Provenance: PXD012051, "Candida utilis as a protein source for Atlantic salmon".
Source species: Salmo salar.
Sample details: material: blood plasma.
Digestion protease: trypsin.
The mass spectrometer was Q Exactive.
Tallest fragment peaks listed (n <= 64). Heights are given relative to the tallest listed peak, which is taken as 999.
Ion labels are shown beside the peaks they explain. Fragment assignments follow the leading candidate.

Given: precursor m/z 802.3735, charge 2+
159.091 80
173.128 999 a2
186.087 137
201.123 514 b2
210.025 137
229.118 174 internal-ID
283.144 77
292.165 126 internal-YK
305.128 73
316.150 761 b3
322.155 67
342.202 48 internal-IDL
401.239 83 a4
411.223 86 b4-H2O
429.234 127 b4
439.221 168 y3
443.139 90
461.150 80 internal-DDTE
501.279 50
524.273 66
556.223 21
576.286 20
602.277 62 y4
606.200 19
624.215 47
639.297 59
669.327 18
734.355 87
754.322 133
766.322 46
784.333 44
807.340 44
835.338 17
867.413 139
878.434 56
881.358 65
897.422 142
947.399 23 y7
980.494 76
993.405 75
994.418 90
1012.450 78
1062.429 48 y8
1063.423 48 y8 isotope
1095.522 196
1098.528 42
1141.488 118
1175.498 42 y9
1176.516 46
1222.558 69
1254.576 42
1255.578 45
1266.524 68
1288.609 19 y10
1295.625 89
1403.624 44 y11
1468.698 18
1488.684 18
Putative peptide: SIDLLDDTEYKEY (prob. 99%)
Mods: none
Elemental formula: C71H106N14O28
Monoisotopic mass: 1602.7301 Da
Matched intensity: 55%